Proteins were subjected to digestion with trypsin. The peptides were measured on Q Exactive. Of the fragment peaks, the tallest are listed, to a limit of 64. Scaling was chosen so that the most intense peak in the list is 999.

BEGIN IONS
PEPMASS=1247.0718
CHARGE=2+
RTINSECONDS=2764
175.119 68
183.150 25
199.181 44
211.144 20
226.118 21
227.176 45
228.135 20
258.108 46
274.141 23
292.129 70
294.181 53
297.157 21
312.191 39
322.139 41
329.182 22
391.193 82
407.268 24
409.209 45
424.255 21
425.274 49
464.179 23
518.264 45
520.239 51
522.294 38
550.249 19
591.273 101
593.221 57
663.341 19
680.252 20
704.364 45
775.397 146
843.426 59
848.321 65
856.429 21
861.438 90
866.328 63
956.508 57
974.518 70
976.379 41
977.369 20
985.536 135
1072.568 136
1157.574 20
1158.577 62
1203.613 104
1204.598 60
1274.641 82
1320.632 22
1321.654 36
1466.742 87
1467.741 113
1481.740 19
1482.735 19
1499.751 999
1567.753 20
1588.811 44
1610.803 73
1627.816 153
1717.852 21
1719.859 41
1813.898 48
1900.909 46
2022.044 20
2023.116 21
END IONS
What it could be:
- GDYQESWQPQAMSPIALAESER (prob. 99%)
Modifications: none | Molecular formula: C107H161N29O38S | Theoretical neutral mass: 2492.1278 Da | Intensity explained: 66% | Cleavages seen: 15 of 21 | Observed mass: 2492.129 Da
Peaks accounted for: 175.119 -> y1, 183.150 -> int. PI-28, 211.144 -> int. PI, 226.118 -> int. QP, 258.108 -> int. QE, 292.129 -> int. YQ, 297.157 -> int. PQA, 391.193 -> y3, 464.179 -> b4, 520.239 -> y4, 591.273 -> y5, 593.221 -> b5, 680.252 -> b6, 704.364 -> y6, 775.397 -> y7, 848.321 -> b7-18, 866.328 -> b7, 976.379 -> b8-18, 977.369 -> b8-17, 985.536 -> y9, 1072.568 -> y10, 1203.613 -> y11, 1274.641 -> y12, 1481.740 -> y14-18, 1482.735 -> y14-17, 1499.751 -> y14, 1610.803 -> y15-17, 1627.816 -> y15, 1813.898 -> y16, 1900.909 -> y17